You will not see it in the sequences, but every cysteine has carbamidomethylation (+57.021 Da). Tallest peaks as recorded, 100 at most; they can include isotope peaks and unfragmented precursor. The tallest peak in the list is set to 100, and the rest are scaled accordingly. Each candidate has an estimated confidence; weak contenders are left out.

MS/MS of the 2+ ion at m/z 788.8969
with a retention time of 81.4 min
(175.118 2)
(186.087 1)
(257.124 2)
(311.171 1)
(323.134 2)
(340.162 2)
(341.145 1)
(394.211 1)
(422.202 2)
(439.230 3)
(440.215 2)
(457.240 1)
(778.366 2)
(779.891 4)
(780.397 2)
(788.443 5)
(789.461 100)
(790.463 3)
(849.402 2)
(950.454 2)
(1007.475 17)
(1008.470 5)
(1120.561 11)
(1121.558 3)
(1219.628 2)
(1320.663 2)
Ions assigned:
y1 +R 175.118
y8 778.366
y9 +A 849.402
y10 +T 950.454
y11 +G 1007.475
y12 +I 1120.561
y13 +V 1219.628
y14 +T 1320.663
b2 +QG 186.087
b3 +A 257.124
b5 +TV 457.240
b4-H2O 340.162
b4-NH3 341.145
b5-H2O 439.230
b5-NH3 440.215
precursor-H2O++ 779.891
precursor-H2O++ iso1 780.397
y11 iso1 1008.470
y12 iso1 1121.558
Top candidate: QGATVIGTATSASGAER [0.99]
Share of listed intensity explained: 37% | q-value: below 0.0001 | Protein: 3-oxoacyl-[acyl-carrier-protein] reductase (fabG, Q88LL6) | Measured neutral mass: 1575.779 Da

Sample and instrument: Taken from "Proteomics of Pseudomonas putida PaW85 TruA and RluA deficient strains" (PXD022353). The sample was taken from Pseudomonas putida KT2440. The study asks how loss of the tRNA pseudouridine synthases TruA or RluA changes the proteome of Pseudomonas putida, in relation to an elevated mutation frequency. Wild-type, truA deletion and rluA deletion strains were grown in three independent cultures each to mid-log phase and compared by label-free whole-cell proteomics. The sample: strain: PaW85 (KT2440 isogenic); material: whole cells; genotype: truA deletion; medium: M9 glucose + casamino acids; time: mid-log phase. Cleavage enzyme: trypsin. The instrument in this experiment was LTQ Orbitrap XL.